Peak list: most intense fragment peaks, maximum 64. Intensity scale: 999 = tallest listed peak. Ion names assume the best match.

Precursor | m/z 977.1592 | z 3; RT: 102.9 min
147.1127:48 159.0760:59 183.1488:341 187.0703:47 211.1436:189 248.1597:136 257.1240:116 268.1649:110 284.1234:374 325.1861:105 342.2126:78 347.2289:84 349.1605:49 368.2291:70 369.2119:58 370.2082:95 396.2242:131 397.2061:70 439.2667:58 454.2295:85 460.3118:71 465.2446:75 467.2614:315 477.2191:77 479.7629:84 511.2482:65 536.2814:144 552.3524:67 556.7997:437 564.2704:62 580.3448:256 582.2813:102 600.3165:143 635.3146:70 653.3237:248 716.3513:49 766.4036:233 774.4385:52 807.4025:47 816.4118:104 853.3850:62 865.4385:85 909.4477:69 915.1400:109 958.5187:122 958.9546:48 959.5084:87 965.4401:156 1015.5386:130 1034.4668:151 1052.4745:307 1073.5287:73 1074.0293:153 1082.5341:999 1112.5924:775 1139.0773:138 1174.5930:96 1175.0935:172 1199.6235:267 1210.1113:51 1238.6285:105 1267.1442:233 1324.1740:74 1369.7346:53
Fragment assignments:
m/z 147.1127: y1
m/z 248.1597: y2
m/z 347.2289: y3
m/z 460.3118: y4
m/z 774.4385: y7
m/z 958.5187: y9
m/z 479.7629: y9^2+
m/z 1015.5386: y10
m/z 1112.5924: y11
m/z 556.7997: y11^2+
m/z 1199.6235: y12
m/z 600.3165: y12^2+
m/z 1369.7346: y14
m/z 1082.5341: y23^2+
m/z 1139.0773: y24^2+
m/z 1174.5930: y25^2+
m/z 1210.1113: y26^2+
m/z 1238.6285: y27^2+
m/z 1267.1442: y28^2+
m/z 915.1400: y30^3+
m/z 187.0703: b2
m/z 284.1234: b3
m/z 397.2061: b4
m/z 454.2295: b5
m/z 511.2482: b6
m/z 582.2813: b7
m/z 653.3237: b8
m/z 766.4036: b9
m/z 909.4477: b21^2+
m/z 1073.5287: y23-H2O^2+
m/z 1074.0293: y23-NH3^2+
m/z 564.2704: b7-H2O
m/z 635.3146: b8-H2O
m/z 159.0760: a2
m/z 369.2119: a4
m/z 183.1488: internal PL-CO
m/z 211.1436: internal PL
m/z 257.1240: internal GGAA
m/z 268.1649: internal PLG
m/z 325.1861: internal PLGG
m/z 349.1605: internal PGGH
m/z 396.2242: internal PLGGA
m/z 467.2614: internal PLGGAA
m/z 477.2191: internal PGGHQ
m/z 1175.0935: y25^2+ M+1
ID: DAPLGGAAIPGGHQSGSSGLSPGPSGQELVTK [secure, 99%]
Molecular formula: C124H201N37O45; Calculated mass: 2928.4577 Da; Precursor error: -0.7 ppm; Backbone bonds with an ion: 18 of 31; Precursor neutral mass: 2928.456 Da

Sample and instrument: Sample species: Homo sapiens. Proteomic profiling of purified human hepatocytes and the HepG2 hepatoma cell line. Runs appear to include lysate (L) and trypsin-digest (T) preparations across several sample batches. Conditions of this sample: method: Q Exactive, LC-MS/MS. Enzyme: trypsin. The technique used to fragment the peptides was HCD.